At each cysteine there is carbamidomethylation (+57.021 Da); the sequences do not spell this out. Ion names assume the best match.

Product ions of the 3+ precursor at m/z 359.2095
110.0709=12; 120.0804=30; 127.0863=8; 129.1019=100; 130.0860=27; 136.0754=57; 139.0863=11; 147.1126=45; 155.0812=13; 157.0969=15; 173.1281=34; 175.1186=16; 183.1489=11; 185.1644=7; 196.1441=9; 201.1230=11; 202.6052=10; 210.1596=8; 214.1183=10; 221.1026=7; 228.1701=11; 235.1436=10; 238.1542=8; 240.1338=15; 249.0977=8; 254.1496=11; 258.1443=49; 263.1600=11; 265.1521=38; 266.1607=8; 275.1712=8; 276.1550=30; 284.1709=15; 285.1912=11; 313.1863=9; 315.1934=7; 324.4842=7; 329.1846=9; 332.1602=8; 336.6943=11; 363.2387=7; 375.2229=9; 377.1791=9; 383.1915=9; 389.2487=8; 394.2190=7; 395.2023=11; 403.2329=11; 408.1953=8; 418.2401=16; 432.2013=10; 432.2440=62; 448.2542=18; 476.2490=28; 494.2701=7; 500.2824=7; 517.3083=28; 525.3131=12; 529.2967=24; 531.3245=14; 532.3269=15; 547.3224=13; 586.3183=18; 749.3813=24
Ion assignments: 147.1126 -> y1; 276.1550 -> y2; 375.2229 -> y3; 432.2440 -> y4; 529.2967 -> y5; 265.1521 -> y5(2+); 586.3183 -> y6; 749.3813 -> y7; 228.1701 -> b2; 547.3224 -> b5; 129.1019 -> y1-H2O; 130.0860 -> y1-NH3; 258.1443 -> y2-H2O; 210.1596 -> b2-H2O; 254.1496 -> internal-PGV; 383.1915 -> internal-PGVE; 448.2542 -> internal-KVYG; 136.0754 -> imm. Y
Best candidate: VKVYGPGVEK
Match confidence: near certain, 99%
Could also be: none found
Chemical formula: C50H82N12O14
Theoretical neutral mass: 1074.6073 Da
Precursor mass error: -0.6 ppm
From protein: Filamin-C (FLNC, Q14315)
Position in protein: 767-776
Protein's organism: Homo sapiens
Order not shown by the fragments: V1-K2

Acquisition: Taxonomy: Homo sapiens. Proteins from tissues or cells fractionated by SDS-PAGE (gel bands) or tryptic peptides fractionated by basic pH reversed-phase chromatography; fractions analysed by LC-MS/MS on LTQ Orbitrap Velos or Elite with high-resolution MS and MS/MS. Conditions of this sample: clinical group: histologically normal; time: adult; material: prostate; extract: basic reversed-phase peptide fractionation; method: basic reversed-phase fractionation, LTQ Orbitrap Elite; fraction: 24. Digestion: trypsin. The experiment used HCD for fragmentation.